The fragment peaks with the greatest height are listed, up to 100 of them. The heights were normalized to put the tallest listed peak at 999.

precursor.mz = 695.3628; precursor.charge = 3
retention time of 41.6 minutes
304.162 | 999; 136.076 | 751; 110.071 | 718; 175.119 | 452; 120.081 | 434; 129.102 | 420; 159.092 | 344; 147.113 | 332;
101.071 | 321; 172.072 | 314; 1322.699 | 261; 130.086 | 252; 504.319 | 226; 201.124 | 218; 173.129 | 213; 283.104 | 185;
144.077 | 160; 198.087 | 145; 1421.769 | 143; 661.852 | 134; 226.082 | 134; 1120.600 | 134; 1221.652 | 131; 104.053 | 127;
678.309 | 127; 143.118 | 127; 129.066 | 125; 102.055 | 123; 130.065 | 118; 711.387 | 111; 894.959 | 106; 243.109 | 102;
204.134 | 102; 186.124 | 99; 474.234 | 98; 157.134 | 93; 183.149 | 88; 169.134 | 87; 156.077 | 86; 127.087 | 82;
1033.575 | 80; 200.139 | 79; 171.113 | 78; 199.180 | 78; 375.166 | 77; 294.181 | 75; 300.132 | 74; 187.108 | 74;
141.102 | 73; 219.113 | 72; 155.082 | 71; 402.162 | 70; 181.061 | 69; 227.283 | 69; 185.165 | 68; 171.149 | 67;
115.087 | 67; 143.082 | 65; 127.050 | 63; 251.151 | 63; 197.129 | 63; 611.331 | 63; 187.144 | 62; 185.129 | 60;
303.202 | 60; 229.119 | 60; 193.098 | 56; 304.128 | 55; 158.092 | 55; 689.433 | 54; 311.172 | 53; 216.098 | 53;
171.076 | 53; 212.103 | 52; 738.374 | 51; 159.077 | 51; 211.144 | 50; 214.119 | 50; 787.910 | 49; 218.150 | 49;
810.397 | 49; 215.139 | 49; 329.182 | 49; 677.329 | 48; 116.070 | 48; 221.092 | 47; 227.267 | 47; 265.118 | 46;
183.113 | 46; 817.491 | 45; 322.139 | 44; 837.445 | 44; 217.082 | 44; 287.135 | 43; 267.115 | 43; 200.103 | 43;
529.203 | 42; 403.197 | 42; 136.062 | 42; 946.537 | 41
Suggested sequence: [Carbamyl]-QAGYTVVTTSSEQGKPLFK
Chance of being right: 85%
Alternative assignments: none
PTMs: carbamylation on the N-terminus; Chemical formula: C92H146N24O31; Precursor mass error: +3.8 ppm; Cleavages seen: 15 of 18; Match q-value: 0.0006; Stretches of unproven order: Y4-V6, G14-K15
Fragment ions:
136.08,imm(Y)
120.08,imm(F)
129.10,y1-H2O+
147.11,y1+
101.07,imm(Q)
172.07,b1+
1322.70,y12+
130.09,y1-NH3+
504.32,y4+
283.10,b3-NH3+
144.08,a1+
1421.77,y13+
661.85,y12++
226.08,b2-NH3+
1120.60,y10+
1221.65,y11+
102.06,imm(E)
711.39,y13++
243.11,b2+
204.13,y3++
1033.58,y9+
294.18,y2+
300.13,b3+
402.16,int. SEQG
611.33,y11++
304.13,int. GYT-H2O
689.43,y6+
817.49,y7+
322.14,int. GYT
946.54,y8+

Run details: The proteins were cleaved with trypsin. The peptide ions were fragmented by HCD.